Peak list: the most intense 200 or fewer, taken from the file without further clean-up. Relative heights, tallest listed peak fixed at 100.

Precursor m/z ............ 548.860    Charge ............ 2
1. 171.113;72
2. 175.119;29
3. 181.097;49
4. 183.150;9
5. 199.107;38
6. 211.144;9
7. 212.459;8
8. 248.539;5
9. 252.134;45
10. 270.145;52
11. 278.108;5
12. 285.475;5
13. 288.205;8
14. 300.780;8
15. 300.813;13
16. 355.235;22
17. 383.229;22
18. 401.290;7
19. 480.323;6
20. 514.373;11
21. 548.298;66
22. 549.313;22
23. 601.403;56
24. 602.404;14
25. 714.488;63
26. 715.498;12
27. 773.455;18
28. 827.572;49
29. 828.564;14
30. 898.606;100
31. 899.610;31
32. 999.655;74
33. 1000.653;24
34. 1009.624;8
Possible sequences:
* PTALLSLLLR	near certain, 99%
Modifications: none
Monoisotopic mass: 1095.7016 Da
Bond coverage: 9 of 9
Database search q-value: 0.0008
Protein's organism: Rattus norvegicus
Cleavage: one end was not made by the enzyme
Order taken from the database: none
Fragment assignments: 175.119 [y1]; 288.205 [y2]; 401.290 [y3]; 514.373 [y4]; 601.403 [y5]; 714.488 [y6]; 827.572 [y7]; 898.606 [y8]; 999.655 [y9]; 199.107 [b2]; 270.145 [b3]; 383.229 [b4]; 181.097 [b2-H2O]; 252.134 [b3-H2O]; 171.113 [a2]; 355.235 [a4]; 602.404 [y5+i]; 899.610 [y8+i]; 1000.653 [y9+i]

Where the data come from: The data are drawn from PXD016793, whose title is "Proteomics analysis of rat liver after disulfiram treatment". The sample originates from Rattus norvegicus. Recorded for this sample: strain: Sprague-Dawley; material: liver; treatment: disulfiram; dose: 100 mg/kg body weight; medium: standard diet; time: 12 weeks. Protein cleavage by trypsin. MS/MS on Q Exactive, fragmentation by HCD.